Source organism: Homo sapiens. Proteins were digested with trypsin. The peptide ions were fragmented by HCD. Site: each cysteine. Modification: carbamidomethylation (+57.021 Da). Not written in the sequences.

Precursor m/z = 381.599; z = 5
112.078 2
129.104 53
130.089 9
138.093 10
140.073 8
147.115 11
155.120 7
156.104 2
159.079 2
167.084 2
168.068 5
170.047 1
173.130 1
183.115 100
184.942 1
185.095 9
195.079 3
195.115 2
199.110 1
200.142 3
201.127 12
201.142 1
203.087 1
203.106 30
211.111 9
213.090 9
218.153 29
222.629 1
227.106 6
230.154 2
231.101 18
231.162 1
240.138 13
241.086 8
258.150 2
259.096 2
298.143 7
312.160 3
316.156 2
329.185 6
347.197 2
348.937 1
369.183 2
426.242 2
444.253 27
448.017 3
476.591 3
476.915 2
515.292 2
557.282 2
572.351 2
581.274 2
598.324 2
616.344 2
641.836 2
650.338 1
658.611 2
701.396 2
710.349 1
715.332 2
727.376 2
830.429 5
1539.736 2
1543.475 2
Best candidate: EVTEEEKTKEEKPEAK - good
Monoisotopic mass: 1902.9422 Da; Explained intensity: 39%; Protein: Histone deacetylase 1 (HDAC1, Q13547); Observed mass: 1902.959 Da; Order not fixed by the main ion series: E1-K9
Annotated peaks: 147.12 y1, 218.15 y2, 347.20 y3, 444.25 y4, 222.63 y4²⁺, 572.35 y5, 701.40 y6, 830.43 y7, 129.10 y1-H2O, 130.09 y1-NH3, 200.14 y2-H2O, 329.19 y3-H2O, 426.24 y4-H2O, 211.11 b2-H2O, 312.16 b3-H2O, 201.13 a2, 298.14 int(PEA), 515.29 int(KEEK)